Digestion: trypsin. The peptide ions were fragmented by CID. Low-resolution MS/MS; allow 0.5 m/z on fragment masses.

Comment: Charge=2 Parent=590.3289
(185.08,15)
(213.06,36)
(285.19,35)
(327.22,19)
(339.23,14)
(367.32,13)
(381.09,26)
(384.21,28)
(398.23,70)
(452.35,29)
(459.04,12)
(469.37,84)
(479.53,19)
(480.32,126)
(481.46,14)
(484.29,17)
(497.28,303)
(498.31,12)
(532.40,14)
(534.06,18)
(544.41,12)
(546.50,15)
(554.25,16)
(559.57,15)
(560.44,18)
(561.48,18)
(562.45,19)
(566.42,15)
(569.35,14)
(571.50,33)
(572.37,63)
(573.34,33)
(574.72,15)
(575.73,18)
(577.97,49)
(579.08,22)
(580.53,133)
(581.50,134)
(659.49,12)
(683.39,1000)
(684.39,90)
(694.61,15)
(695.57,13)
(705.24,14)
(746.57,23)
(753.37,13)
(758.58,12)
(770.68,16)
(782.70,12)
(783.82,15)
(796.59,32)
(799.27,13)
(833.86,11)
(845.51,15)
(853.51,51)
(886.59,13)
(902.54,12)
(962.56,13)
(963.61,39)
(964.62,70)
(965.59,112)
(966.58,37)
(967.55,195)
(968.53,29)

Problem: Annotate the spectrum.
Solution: 683.39 -> y5, 796.59 -> y6, 853.51 -> y7, 967.55 -> y8, 213.06 -> b2, 384.21 -> b4, 497.28 -> b5, 480.32 -> b5-NH3, 469.37 -> a5, 581.50 -> precursor-H2O^2, 481.46 -> b5-NH3 13C, 498.31 -> b5 13C, 684.39 -> y5 13C, 968.53 -> y8 13C

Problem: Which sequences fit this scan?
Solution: LVNGIPFYTR
Confidence: 99%

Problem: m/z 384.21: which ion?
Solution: You are looking at b4 at m/z 384.21, which corresponds to the first 4 residues (LVNG), charge 1+.

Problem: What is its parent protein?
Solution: Spore germination protein YaaH (SAMN02745229_01391, A0A1M5XXX9, Butyrivibrio fibrisolvens), residues 470 to 479.

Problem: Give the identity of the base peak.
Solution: That peak, m/z 683.39, is y5: the last 5 residues (PFYTR), charge 1+.